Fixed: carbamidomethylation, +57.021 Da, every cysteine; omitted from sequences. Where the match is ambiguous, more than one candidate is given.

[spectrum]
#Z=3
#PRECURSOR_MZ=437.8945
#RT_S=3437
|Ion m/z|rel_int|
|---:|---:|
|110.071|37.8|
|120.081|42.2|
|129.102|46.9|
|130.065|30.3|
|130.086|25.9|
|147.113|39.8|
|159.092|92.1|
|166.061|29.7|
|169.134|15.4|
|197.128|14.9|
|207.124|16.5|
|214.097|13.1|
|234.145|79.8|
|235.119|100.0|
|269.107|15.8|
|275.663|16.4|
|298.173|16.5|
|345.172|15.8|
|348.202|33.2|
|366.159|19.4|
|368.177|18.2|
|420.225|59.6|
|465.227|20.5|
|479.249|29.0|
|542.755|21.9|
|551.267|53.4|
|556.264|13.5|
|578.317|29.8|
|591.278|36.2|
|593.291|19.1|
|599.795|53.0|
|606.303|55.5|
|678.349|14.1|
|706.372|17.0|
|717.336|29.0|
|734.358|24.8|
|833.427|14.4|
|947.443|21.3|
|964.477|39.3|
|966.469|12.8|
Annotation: 147.113 (y1 +K); 234.145 (y2 +S); 420.225 (y3 +W); 606.303 (y4 +W); 734.358 (y5 +Q); 833.427 (y6 +V); 964.477 (y7 +M); 551.267 (y8++ +H); 599.795 (y9++ +P); 348.202 (b3 +LPH); 479.249 (b4 +M); 578.317 (b5 +V); 706.372 (b6 +Q); 129.102 (y1-H2O); 130.086 (y1-NH3); 717.336 (y5-NH3); 947.443 (y7-NH3); 542.755 (y8-NH3++); 591.278 (y9-NH3++); 345.172 (b6-NH3++); 207.124 (int. PH-CO); 235.119 (int. PH); 269.107 (int. HM); 366.159 (int. PHM); 368.177 (int. HMV); 465.227 (int. PHMV); 110.071 (imm. H); 159.092 (imm. W)
Leading candidate: LPHMVQWWSK
Est. probability: 0.99
Alternative assignments: none in contention
Modified residues: none | Precursor error: +1.7 ppm | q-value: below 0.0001 | From protein: 7-methylguanosine phosphate-specific 5'-nucleotidase (Nt5c3b, Q3UFY7) | Position in protein: 99-108 | Order not fixed by the main ion series: none

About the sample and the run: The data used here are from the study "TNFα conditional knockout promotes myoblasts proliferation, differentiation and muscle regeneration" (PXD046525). Species: Mus musculus. Experimental condition: material: primary myoblasts; genotype: floxed control (Tnf flox); time: 2 days differentiation; extract: cytoplasmic protein fraction. Enzyme used for proteolysis: trypsin. Measured on Orbitrap Exploris 480 (HCD).